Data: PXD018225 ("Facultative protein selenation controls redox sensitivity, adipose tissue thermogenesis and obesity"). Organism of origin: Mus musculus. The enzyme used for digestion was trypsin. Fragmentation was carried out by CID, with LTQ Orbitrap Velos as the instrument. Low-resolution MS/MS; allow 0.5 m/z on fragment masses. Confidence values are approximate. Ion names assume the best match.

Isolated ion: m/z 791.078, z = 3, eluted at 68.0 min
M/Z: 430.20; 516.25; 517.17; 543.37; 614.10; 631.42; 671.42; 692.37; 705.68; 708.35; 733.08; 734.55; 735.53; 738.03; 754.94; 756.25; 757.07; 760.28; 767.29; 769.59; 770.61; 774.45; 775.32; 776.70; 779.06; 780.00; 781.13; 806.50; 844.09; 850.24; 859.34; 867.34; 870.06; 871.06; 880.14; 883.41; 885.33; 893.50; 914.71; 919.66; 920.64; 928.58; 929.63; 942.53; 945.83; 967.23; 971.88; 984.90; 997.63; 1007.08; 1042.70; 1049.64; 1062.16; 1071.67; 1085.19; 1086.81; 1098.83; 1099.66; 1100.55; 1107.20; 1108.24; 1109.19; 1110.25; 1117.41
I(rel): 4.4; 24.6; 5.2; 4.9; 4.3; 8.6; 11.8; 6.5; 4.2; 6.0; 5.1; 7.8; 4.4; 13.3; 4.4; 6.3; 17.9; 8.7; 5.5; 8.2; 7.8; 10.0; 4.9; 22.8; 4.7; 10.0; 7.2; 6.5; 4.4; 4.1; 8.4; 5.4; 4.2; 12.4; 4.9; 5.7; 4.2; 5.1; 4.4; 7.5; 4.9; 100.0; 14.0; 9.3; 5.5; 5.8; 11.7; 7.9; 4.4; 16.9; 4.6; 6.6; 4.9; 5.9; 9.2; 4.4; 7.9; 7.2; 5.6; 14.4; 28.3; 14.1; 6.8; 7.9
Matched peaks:
y_3: 516.25
y_4: 631.42
y_5: 760.28
y_6: 859.34
y_8: 1117.41
y_15^2: 971.88
y_16^2: 1007.08
b_3: 543.37
b_4: 671.42
b_6: 883.41
b_7: 997.63
b_11^2: 757.07
b_12^2: 806.50
b_13^2: 871.06
b_14^2: 928.58
y_3 M+1: 517.17
Assignment: [TMT6plex]-EAIQLVNTREEVEDLC[Nethylmaleimide]R, probability 99%
Formula: C97[13C]4H168N27[15N]O35S | Calculated monoisotopic mass: 2370.2052 Da | Intensity explained: 42% | Bond coverage: 11 of 16 | Protein: Delta-1-pyrroline-5-carboxylate synthase (Aldh18a1, Q9Z110) | Residues whose order the peaks leave open: L5-V6, T8-R9, L15-R17